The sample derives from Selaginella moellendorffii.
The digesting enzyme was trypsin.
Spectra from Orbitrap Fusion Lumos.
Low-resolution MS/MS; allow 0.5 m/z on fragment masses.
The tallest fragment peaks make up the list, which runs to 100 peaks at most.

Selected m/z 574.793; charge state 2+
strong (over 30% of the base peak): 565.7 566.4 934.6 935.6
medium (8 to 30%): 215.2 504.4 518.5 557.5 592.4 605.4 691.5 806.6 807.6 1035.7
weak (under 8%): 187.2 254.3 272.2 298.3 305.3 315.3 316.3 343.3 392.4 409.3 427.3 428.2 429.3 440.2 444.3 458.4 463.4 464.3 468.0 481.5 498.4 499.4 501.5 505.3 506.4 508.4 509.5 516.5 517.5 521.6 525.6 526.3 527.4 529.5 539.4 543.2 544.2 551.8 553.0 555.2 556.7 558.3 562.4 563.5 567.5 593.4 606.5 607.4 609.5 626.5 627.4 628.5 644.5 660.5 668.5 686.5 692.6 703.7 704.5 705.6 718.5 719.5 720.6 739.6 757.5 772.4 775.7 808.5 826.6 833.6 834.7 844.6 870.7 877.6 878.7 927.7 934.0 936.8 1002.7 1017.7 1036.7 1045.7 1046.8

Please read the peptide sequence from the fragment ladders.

The precursor has m/z 574.793 and charge 2+, which gives a neutral mass of 1147.571 Da.

y ladder from the C-terminus, baseline water + proton = 19.018:
y? 392.4: +373.4 = a gap, not read here
y? 463.4: +71.0 = A
y? 592.4: +129.0 = E
y? 691.5: +99.1 = V
y? 806.6: +115.1 = D
y? 877.6: +71.0 = A
y? 934.6: +57.0 = G
y? 1035.7: +101.1 = T
Subtract the last y ion from the whole peptide (MH+): 112.9 = L/I

b fragments, read from the N-terminus, starting with one proton (1.007):
b2 215.2: +214.2 = a gap (could be D + V, or L/I + T, in either order)
b? 343.3: +128.1 = a gap (could be K/Q, or A + G, in either order)
b? 458.4: +115.1 = D
b? 557.5: +99.1 = V
b? 686.5: +129.0 = E
b? 757.5: +71.0 = A
Final b -> MH+ less water: 373.1 = a gap, not read here

So far the sequence reads LTGADVEA(373.4 Da), with masses in place of the unread parts. Read L as L or I.

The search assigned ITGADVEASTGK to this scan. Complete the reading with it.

STGK weighs 373.196, for the gap of 373.4.
The peptide's calculated mass is 1147.572 Da.

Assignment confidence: 0.99
Ion assignments:
215.2	b2
315.3	a4
343.3	b4
392.4	y4
458.4	b5
463.4	y5
464.3	y5 isotope
468.0	y10++
518.5	y11++
539.4	b6-H2O
557.5	b6
558.3	b6 isotope
565.7	precursor-H2O++
592.4	y6
593.4	y6 isotope
686.5	b7
691.5	y7
692.6	y7 isotope
757.5	b8
806.6	y8
807.6	y8 isotope
877.6	y9
878.7	y9 isotope
934.6	y10
935.6	y10 isotope
1035.7	y11
1036.7	y11 isotope